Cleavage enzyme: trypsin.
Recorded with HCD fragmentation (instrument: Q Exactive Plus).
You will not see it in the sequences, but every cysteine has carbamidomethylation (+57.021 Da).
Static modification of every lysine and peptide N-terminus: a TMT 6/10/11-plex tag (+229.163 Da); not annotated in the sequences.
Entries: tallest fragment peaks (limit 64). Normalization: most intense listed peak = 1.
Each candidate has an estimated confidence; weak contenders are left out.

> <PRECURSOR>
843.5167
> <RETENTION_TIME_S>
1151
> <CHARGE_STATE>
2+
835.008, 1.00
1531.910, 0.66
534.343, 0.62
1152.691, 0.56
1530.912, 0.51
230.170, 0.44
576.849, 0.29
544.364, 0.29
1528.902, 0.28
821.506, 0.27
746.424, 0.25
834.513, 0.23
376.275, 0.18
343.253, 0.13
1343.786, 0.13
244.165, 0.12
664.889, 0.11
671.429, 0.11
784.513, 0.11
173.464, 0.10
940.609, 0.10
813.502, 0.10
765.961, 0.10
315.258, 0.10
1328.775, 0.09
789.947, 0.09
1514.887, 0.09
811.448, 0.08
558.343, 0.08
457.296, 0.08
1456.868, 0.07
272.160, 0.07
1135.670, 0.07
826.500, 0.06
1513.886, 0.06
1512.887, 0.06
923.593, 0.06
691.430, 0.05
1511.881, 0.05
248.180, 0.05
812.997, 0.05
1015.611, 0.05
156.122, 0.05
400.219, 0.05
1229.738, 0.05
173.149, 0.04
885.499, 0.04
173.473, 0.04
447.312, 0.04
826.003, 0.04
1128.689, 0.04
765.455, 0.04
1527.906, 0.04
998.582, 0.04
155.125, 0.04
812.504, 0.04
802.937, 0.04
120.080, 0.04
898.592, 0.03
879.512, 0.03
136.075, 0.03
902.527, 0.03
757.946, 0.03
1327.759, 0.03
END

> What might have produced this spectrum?
INTLIRPDGTK (99%)

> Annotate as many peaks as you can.
* 835.008 = p-NH3^2
* 534.343 = y3
* 1152.691 = b8
* 230.170 = whole tag
* 576.849 = b8^2
* 746.424 = y5
* 834.513 = p-H2O^2
* 376.275 = y1
* 343.253 = b1
* 1343.786 = y10
* 671.429 = b4
* 784.513 = b5
* 940.609 = b6
* 315.258 = a1
* 558.343 = b3
* 457.296 = b2
* 1135.670 = b8-NH3
* 923.593 = b6-NH3
* 1015.611 = y7
* 1229.738 = y9
* 885.499 = y6-NH3
* 1128.689 = y8
* 998.582 = y7-NH3
* 902.527 = y6

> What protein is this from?
60S ribosomal protein L25-like protein (CTHT_0023650, G0S507, Chaetomium thermophilum), residues 123 to 133.

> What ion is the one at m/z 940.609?
Peak at m/z 940.609, assigned b6: the first 6 residues (INTLIR), charge 1+.

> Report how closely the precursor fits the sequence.
The m/z calculates to 843.5194, so the error is -3.1 ppm.

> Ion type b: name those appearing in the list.
b1, b2, b3, b4, b5, b6 and b8.